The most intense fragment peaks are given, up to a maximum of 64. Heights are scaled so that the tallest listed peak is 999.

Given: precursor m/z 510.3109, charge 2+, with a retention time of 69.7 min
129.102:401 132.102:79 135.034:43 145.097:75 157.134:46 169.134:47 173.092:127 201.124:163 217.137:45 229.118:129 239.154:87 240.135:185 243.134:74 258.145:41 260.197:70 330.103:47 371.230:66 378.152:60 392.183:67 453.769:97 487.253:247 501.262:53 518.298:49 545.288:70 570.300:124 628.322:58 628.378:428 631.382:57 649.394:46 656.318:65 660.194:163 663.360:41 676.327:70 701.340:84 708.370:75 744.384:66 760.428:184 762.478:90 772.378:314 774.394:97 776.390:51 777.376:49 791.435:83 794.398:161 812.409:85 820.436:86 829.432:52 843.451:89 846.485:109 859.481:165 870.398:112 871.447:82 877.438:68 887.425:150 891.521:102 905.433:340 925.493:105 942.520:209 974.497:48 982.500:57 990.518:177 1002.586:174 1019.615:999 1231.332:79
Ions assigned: 1019.615 is precursor+; 240.135 is b2-H2O+; 760.428 is b6+; 891.521 is y7+; 762.478 is y6+; 132.102 is y1+; 260.197 is y2+; 371.230 is b3+; 631.382 is b5+; 518.298 is b4+; 649.394 is y5+; 258.145 is b2+
Peptide call: KEIFIEKL - high
Modifications: none | Chemical formula: C49H82N10O13 | Precursor error: +0.9 ppm | Explained intensity: 25% | Bonds covered: 7 of 7

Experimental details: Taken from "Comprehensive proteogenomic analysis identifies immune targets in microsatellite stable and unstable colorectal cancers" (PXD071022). The origin of the sample is Homo sapiens. Sample details: material: primary tumor tissue (colon); clinical group: colorectal adenocarcinoma; extract: HLA class I peptides (W6/32 immunoprecipitation). No enzymatic digestion preceded the measurement of these peptides. Run on Orbitrap Ascend.